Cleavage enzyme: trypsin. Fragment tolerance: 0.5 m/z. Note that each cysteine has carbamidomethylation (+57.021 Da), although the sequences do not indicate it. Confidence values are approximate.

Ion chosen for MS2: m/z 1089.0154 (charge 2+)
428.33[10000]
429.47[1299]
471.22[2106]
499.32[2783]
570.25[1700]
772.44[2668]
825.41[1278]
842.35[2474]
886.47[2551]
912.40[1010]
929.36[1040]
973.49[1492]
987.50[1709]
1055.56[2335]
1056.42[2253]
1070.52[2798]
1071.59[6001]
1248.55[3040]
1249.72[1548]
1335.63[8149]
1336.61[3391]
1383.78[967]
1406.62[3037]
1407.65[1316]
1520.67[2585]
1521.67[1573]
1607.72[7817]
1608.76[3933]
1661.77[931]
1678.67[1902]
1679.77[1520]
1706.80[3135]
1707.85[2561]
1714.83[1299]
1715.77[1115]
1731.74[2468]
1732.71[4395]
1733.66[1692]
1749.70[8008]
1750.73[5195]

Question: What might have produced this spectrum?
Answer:
1) DQNIVSNASCTTNCLAPLAK: 99%

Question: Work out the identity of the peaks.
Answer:
- y4, 428.33
- y5, 499.32
- y7, 772.44
- y8, 886.47
- y9, 987.50
- y11, 1248.55
- y12, 1335.63
- y13, 1406.62
- y14, 1520.67
- y15, 1607.72
- y16, 1706.80
- b4, 471.22
- b5, 570.25
- b8, 842.35
- b9, 929.36
- b15, 1678.67
- b16, 1749.70
- y10-H2O, 1070.52
- b8-NH3, 825.41
- b9-NH3, 912.40
- b16-H2O, 1731.74
- b16-NH3, 1732.71
- y4+i, 429.47
- y11+i, 1249.72
- y12+i, 1336.61
- y13+i, 1407.65
- y14+i, 1521.67
- y15+i, 1608.76
- b15+i, 1679.77
- y16+i, 1707.85
- b16-NH3+i, 1733.66
- b16+i, 1750.73

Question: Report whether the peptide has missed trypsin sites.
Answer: Missed cleavages: none.